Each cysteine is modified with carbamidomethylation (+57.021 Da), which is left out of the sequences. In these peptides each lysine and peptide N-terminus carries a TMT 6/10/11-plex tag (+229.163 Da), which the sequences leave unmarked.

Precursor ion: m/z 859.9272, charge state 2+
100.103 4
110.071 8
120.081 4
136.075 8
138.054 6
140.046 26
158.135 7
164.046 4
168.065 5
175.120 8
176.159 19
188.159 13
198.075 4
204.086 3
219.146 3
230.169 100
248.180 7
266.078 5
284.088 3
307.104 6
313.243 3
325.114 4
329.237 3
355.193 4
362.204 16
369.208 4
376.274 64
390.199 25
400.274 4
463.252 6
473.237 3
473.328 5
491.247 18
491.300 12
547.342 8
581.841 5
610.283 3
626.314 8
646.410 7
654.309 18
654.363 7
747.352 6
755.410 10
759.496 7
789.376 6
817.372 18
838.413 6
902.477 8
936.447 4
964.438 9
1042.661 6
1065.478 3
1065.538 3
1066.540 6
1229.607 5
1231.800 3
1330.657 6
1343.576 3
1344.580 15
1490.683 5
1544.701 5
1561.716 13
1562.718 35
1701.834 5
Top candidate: CTYYFTYDK [99%]
Modifications: only the fixed ones
Calculated monoisotopic mass: 1717.8427 Da
Cleavages seen: 8 of 8
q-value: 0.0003
Protein match: Integrin beta (NEMVEDRAFT_v1g91193, A7RRW0)
Protein positions: 657-665
Protein's organism: Nematostella vectensis
Neutral mass: 1717.840 Da
Assignments:
376.274 → y1 +K
491.300 → y2 +D
654.363 → y3 +Y
755.410 → y4 +T
902.477 → y5 +F
1065.538 → y6 +Y
390.199 → b1 +C
491.247 → b2 +T
654.309 → b3 +Y
817.372 → b4 +Y
964.438 → b5 +F
1065.478 → b6 +T
1343.576 → b8 +YD
473.237 → b2-18
362.204 → a1
463.252 → a2
626.314 → a3
789.376 → a4
936.447 → a5
120.081 → immonium F
136.075 → immonium Y
230.169 → cleaved tag

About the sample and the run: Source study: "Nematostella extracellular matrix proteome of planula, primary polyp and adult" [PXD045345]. The sample was obtained from Nematostella vectensis. Conditions of this sample: material: decellularized mesoglea (extracellular matrix). Protease: trypsin. Source instrument: Q Exactive.